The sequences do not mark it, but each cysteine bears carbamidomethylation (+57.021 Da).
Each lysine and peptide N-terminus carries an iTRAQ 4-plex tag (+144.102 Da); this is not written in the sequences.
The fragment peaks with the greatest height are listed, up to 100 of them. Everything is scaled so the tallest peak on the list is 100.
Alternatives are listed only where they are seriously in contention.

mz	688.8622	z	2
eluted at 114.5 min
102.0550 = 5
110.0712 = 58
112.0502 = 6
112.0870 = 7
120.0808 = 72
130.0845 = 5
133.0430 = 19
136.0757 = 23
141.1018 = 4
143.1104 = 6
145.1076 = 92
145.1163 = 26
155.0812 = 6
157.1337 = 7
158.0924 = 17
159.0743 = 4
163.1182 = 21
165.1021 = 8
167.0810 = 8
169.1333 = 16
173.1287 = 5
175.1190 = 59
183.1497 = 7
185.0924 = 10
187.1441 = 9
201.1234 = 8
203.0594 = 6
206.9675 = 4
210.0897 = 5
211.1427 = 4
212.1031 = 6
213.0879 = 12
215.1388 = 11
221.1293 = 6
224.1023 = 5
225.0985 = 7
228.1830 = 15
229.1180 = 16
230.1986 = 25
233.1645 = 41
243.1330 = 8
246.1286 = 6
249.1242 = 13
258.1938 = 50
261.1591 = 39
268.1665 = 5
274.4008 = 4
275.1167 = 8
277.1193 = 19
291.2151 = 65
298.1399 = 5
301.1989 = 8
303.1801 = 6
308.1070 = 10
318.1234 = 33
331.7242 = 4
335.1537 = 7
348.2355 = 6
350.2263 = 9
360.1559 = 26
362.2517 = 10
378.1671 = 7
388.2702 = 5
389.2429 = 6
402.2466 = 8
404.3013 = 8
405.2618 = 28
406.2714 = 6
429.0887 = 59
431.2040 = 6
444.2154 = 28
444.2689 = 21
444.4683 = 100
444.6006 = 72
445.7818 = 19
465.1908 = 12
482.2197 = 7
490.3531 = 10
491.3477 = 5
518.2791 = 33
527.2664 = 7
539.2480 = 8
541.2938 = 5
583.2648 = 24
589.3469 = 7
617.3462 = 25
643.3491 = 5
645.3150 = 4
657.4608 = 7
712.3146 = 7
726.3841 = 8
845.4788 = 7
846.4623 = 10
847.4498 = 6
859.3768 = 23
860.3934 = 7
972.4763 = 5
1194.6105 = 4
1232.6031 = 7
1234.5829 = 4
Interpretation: LFIFETFCR [99%]
Modified residues: only the fixed ones
Molecular formula: C63[13C]3H97N14[15N]O15S
Matched intensity: 27%
Bonds covered: 8 of 8
Protein match: Eukaryotic translation initiation factor 3 subunit E (EIF3E, P60228)
Protein positions: 338-346
Protein's organism: Homo sapiens
Observed mass: 1375.710 Da
Order not fixed by the main ion series: none
Interpreted peaks: y1 = 175.1190, y2 = 335.1537, y3 = 482.2197, y4 = 583.2648, y5 = 712.3146, y6 = 859.3768, b1 = 258.1938, b2 = 405.2618, y1-NH3 = 158.0924, y2-NH3 = 318.1234, y3-NH3 = 465.1908, a1 = 230.1986, a3 = 490.3531, FET-H2O internal = 360.1559, FET internal = 378.1671, imm. E = 102.0550, imm. R-NH3 = 112.0870, imm. F = 120.0808, imm. C(cam) = 133.0430

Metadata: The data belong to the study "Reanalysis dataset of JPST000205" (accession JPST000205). Sample source (organism): Homo sapiens. The protein sample was treated with trypsin for digestion. MS used: LTQ Orbitrap Velos.